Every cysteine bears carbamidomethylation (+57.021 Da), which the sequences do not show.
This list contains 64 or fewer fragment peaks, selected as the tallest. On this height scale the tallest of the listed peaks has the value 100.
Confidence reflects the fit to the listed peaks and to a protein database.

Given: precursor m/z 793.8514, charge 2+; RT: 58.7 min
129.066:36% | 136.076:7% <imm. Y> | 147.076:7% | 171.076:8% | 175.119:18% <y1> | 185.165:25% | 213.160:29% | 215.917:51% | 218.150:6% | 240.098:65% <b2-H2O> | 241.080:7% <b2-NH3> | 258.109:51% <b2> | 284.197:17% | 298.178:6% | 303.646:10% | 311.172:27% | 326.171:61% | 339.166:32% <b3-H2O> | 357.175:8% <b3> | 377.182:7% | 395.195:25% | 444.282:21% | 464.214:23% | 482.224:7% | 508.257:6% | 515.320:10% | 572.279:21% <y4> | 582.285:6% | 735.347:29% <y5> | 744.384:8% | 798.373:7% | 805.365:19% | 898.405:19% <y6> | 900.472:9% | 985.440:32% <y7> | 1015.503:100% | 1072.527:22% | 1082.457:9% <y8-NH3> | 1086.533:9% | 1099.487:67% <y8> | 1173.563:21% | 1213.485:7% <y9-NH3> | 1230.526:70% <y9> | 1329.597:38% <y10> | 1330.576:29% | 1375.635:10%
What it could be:
1. EQVMNSYYYAYR (0.99)
Formula: C72H99N17O22S
Theoretical neutral mass: 1585.6871 Da
Mass error: +0.7 ppm
Matched intensity: 44%
Backbone bonds with an ion: 8 of 11
From protein: Large ribosomal subunit protein bL20 (rplT, Q8DV20)
Location: 37-48
Probably mixed in: IVAMTGDGVNDAPSLK (2+, m/z 794.41): b2 213.160, b3 284.197, y4 444.282, y5 515.320, y7 744.384, y10 1015.503, y11 1072.527

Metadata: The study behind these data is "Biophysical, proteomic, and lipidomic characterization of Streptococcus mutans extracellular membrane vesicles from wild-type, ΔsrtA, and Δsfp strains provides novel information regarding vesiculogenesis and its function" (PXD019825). The sample derives from Streptococcus mutans serotype C. Proteins were subjected to digestion with trypsin. Tandem mass spectra were obtained on Q Exactive HF.